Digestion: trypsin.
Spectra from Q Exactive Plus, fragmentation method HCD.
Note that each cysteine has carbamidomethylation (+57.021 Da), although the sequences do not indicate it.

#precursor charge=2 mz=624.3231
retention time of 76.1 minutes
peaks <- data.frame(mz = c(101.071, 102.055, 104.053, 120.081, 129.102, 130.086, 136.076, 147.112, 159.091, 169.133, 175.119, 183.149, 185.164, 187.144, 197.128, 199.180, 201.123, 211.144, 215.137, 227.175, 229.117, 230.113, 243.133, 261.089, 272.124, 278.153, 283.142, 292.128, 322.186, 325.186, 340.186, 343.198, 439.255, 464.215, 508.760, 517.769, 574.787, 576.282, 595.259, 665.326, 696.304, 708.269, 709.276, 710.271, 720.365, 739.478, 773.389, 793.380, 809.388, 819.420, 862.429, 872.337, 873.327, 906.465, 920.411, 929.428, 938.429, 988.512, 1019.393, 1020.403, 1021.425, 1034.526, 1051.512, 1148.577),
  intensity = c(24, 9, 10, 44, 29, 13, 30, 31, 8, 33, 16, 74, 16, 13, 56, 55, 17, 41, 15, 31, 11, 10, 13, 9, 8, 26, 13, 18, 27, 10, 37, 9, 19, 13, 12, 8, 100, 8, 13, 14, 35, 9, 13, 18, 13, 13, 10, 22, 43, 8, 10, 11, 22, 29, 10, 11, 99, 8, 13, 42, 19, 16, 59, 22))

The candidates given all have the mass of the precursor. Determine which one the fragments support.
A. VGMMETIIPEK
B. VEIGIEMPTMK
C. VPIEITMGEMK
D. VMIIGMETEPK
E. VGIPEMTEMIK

Answer: C

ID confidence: 0.99
Annotation: {"574.79": "y(10) 2+", "938.43": "y(8)", "1051.51": "y(9)", "197.13": "b(2)", "809.39": "y(7)", "340.19": "PIE internal", "696.30": "y(6)", "169.13": "a(2)", "147.11": "y(1)", "129.10": "y(1)-H2O", "278.15": "y(2)", "1148.58": "y(10)", "439.26": "b(4)", "595.26": "y(5)", "464.22": "y(4)", "130.09": "y(1)-NH3", "104.05": "immonium M", "920.41": "y(8)-H2O", "102.06": "immonium E"}